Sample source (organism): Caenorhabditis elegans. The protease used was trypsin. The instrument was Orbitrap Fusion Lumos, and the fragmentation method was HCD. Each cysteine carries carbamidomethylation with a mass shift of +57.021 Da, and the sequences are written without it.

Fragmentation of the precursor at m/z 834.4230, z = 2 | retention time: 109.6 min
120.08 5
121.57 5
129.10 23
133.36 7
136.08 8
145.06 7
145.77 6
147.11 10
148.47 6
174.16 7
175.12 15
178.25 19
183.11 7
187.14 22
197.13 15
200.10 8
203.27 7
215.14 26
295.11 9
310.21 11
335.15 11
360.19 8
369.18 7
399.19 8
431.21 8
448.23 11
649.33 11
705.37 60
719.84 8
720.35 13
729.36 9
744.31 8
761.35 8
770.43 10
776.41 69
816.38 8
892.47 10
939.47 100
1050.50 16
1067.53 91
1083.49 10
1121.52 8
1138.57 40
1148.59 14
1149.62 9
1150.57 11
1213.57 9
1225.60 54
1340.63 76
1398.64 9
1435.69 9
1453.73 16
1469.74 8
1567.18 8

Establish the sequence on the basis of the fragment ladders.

For precursor m/z 834.4230 and charge 2+: neutral mass 1666.831 Da.

y-ion ladder, read starting at the C-terminus, from H2O plus a proton (19.018):
y1 175.12: +156.10 = R
y2 335.15: +160.03 = C(+57.02)
y3 448.23: +113.08 = L/I
y? 705.37: +257.14 = possibly E + K, or R + T
y? 776.41: +71.04 = A
y? 939.47: +163.06 = Y
y? 1067.53: +128.06 = Q
y? 1138.57: +71.04 = A
y? 1225.60: +87.03 = S
y? 1340.63: +115.03 = D
y? 1453.73: +113.10 = L/I
The last y ion falls 214.11 short of MH+, which corresponds to possibly D + V

From these steps alone: [gap 214.11]LDSAQYA[gap 257.14]LCR. Leu and Ile weigh the same, so both are written L.

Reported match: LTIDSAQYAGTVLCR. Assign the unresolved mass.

LT weighs 214.132, for the gap of 214.11.
GTV weighs 257.138, for the gap of 257.14.
Calculated mass 1666.835 Da; observed 1666.831 Da.

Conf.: secure, 99%
Ion assignments: 136.08 -> imm. Y | 175.12 -> y1 | 187.14 -> a2 | 197.13 -> b2-H2O | 200.10 -> int(AQ) | 215.14 -> b2 | 310.21 -> b3-H2O | 335.15 -> y2 | 431.21 -> y3-NH3 | 448.23 -> y3 | 705.37 -> y6 | 776.41 -> y7 | 939.47 -> y8 | 1050.50 -> y9-NH3 | 1067.53 -> y9 | 1138.57 -> y10 | 1225.60 -> y11 | 1340.63 -> y12 | 1453.73 -> y13